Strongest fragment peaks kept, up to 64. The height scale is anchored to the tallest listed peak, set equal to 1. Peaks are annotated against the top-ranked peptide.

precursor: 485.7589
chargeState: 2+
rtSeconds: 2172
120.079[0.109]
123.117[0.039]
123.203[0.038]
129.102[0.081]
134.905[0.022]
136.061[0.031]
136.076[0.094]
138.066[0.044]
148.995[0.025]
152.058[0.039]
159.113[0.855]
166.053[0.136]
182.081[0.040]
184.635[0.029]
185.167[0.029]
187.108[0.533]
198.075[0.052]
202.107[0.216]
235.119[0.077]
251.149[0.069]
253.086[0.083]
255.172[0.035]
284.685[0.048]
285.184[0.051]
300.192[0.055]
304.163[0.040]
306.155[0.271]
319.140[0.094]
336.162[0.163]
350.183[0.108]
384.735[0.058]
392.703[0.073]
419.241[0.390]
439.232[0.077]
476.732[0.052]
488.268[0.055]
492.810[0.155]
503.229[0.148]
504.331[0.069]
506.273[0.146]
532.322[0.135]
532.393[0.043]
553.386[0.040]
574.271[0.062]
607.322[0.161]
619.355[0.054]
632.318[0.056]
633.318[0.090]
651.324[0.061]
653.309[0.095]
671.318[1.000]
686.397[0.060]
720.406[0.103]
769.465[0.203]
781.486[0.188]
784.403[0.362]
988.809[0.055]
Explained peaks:
m/z 159.113: a2
m/z 166.053: y1
m/z 187.108: b2
m/z 251.149: int(HI)
m/z 253.086: y2
m/z 300.192: b3
m/z 304.163: y6-CH4SO++
m/z 306.155: int(PAH)
m/z 336.162: y6++
m/z 392.703: y7++
m/z 419.241: int(LPAH)
m/z 439.232: y4-CH4SO
m/z 503.229: y4
m/z 506.273: int(PAHIS)
m/z 574.271: y5
m/z 607.322: y6-CH4SO
m/z 653.309: y6-H2O
m/z 671.318: y6
m/z 720.406: y7-CH4SO
m/z 784.403: y7
Proposed sequence: SVLPAHISM(+15.99) (99%)
Formula: C42H71N11O13S
Calculated monoisotopic mass: 969.4954 Da
Precursor error: +8.1 ppm
Backbone bonds with an ion: 6 of 8
Order taken from the database: S1-V2, H6-I7

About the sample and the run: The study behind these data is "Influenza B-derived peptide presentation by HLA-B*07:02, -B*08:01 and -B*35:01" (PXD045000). The sample was prepared from Homo sapiens. Experimental condition: strain: C1R.B*35:01; material: B-lymphoblastoid cells; genotype: transfected with HLA-B*35:01; treatment: uninfected; extract: HLA class I peptides immunopurified with W6/32 antibody; fraction: pool 1. The peptides were analyzed without enzymatic digestion. Which instrument? Q Exactive.